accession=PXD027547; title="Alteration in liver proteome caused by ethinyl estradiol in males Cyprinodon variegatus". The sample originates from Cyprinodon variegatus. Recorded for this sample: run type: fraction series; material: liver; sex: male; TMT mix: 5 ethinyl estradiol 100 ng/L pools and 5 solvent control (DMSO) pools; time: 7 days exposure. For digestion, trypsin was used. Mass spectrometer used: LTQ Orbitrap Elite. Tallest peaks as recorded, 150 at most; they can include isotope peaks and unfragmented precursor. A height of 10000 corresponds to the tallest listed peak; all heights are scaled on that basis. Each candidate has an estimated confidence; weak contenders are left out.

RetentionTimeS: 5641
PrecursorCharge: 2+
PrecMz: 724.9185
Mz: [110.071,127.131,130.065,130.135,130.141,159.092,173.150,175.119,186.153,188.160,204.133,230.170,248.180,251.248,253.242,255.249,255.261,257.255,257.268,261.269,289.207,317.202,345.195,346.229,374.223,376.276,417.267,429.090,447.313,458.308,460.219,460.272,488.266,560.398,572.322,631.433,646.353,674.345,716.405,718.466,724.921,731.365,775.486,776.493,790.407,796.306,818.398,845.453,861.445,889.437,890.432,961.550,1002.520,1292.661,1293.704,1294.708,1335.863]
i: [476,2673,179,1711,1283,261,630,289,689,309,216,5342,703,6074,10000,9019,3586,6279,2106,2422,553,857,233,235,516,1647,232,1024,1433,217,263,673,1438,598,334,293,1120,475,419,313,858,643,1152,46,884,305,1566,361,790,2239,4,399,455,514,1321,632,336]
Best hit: (tmt)-SGNWGSAIAK(tmt)
ID confidence: 99%
Alternatives: n/a
Calculated monoisotopic mass: 1447.8189 Da | Precursor error: +2.4 ppm | Explained intensity: 38% | Backbone bonds with an ion: 9 of 9 | Precursor neutral mass: 1447.822 Da | Termini: one end was not made by the enzyme | Order not fixed by the main ion series: none
Assigned peaks: [(376.276, "y1"), (447.313, "y2"), (560.398, "y3"), (631.433, "y4"), (718.466, "y5"), (775.486, "y6"), (317.202, "b1"), (374.223, "b2"), (488.266, "b3"), (674.345, "b4"), (731.365, "b5"), (818.398, "b6"), (889.437, "b7"), (1002.520, "b8"), (289.207, "a1"), (346.229, "a2"), (460.272, "a3"), (646.353, "a4"), (790.407, "a6"), (861.445, "a7"), (716.405, "precursor-NH3^2"), (724.921, "precursor^2"), (159.092, "immonium W"), (230.170, "intact tag"), (127.131, "reporter ion"), (130.135, "reporter ion"), (130.141, "reporter ion"), (776.493, "y6 iso1")]